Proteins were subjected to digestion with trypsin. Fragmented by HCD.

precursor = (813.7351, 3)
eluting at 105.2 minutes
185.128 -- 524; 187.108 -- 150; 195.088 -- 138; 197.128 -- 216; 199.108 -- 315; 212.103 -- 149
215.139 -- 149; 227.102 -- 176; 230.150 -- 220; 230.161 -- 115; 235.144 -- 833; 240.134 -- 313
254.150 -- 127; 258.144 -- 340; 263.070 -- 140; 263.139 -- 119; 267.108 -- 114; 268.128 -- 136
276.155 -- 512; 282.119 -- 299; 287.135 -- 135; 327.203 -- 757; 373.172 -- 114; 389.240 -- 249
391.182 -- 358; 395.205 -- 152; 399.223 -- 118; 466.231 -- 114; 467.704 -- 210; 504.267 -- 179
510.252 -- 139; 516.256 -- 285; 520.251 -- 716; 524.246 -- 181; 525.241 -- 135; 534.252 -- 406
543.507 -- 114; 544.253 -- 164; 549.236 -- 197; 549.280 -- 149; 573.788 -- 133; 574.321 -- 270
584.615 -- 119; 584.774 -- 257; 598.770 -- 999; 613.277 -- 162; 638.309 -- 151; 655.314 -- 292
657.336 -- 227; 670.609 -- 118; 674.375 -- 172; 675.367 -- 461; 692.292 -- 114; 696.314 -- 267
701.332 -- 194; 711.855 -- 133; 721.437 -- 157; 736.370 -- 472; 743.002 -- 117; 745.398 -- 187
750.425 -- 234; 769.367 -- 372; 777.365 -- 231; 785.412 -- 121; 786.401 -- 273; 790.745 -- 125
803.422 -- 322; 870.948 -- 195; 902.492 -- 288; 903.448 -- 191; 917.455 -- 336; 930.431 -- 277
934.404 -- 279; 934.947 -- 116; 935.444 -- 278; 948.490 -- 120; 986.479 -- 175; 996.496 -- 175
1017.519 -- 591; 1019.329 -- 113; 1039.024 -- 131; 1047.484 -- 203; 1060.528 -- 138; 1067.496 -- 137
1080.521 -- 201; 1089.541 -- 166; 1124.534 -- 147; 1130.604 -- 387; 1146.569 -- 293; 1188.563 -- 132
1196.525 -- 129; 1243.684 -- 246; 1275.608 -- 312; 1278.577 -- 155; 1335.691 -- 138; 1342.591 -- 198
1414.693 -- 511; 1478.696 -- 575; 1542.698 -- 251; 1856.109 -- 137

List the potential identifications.
VYSGHIESGHELIDVQTGQLEK
Est. probability: 90%
Other contenders: none in contention

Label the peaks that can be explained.
  276.155 y2
  389.240 y3
  574.321 y5
  675.367 y6
  803.422 y7
  902.492 y8
  1017.519 y9
  1130.604 y10
  1243.684 y11
  948.490 y17²⁺
  263.139 b2
  544.253 b5
  657.336 b6
  930.431 b9
  1067.496 b10
  534.252 b10²⁺
  1196.525 b11
  598.770 b11²⁺
  655.314 b12²⁺
  711.855 b13²⁺
  769.367 b14²⁺
  258.144 y2-H2O
  785.412 y7-H2O
  786.401 y7-NH3
  525.241 b10-H2O²⁺
  235.144 a2
  516.256 a5
  282.119 int(SGH)
  287.135 int(QTG)
  395.205 int(SGHI)

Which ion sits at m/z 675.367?
The ion at m/z 675.367 is y6, corresponding to the last 6 residues (TGQLEK), charge 1+.

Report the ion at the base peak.
The peak at m/z 598.770 is b11²⁺: the first 11 residues (VYSGHIESGHE), charge 2+.